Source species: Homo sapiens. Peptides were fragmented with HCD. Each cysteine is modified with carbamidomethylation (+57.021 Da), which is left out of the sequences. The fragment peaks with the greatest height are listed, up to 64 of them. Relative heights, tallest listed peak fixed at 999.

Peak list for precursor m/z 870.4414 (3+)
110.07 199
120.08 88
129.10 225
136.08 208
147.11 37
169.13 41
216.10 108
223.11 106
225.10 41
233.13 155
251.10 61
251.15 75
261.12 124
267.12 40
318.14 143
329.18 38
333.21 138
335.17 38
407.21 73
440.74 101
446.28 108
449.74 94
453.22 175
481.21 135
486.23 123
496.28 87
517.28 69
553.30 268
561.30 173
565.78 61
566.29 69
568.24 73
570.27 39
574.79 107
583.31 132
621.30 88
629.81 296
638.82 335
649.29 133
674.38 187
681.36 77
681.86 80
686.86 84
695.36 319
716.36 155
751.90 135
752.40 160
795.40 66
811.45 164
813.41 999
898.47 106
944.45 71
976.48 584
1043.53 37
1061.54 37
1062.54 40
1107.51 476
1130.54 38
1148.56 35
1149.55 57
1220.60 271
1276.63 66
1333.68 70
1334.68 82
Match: KGFIDLHSYSQLLMYPYGYSVK (confident)
PTMs: none; Formula: C124H181N27O33S; Calculated monoisotopic mass: 2608.3036 Da; Precursor error: -0.5 ppm; From protein: Carboxypeptidase A4 (CPA4, Q9UI42); Organism: Homo sapiens; Precursor neutral mass: 2608.302 Da
Peak labels: 110.07 [imm(H)], 120.08 [imm(F)], 129.10 [y(1)-H2O], 136.08 [imm(Y)], 147.11 [y(1)], 216.10 [int SQ], 223.11 [int SY-CO], 225.10 [int HS], 233.13 [int YP-CO], 251.10 [int SY], 251.15 [int LH], 261.12 [int YP], 318.14 [int PYG], 329.18 [b(6)-NH3++], 333.21 [y(3)], 407.21 [y(7)++], 440.74 [b(8)-H2O++], 446.28 [b(4)], 449.74 [b(8)++], 481.21 [int YPYG], 496.28 [y(4)], 553.30 [y(5)], 561.30 [b(5)], 565.78 [b(10)-H2O++], 566.29 [b(10)-H2O++ isotope], 568.24 [int PYGYS], 574.79 [b(10)++], 629.81 [b(11)-H2O++], 638.82 [b(11)++], 674.38 [b(6)], 686.86 [b(12)-NH3++], 695.36 [b(12)++], 716.36 [y(6)], 751.90 [b(13)++], 752.40 [b(13)++ isotope], 795.40 [y(7)-H2O], 811.45 [b(7)], 813.41 [y(7)], 898.47 [b(8)], 976.48 [y(8)], 1043.53 [b(9)-H2O], 1061.54 [b(9)], 1062.54 [b(9) isotope], 1107.51 [y(9)], 1148.56 [b(10)], 1220.60 [y(10)], 1276.63 [b(11)], 1333.68 [y(11)], 1334.68 [y(11) isotope]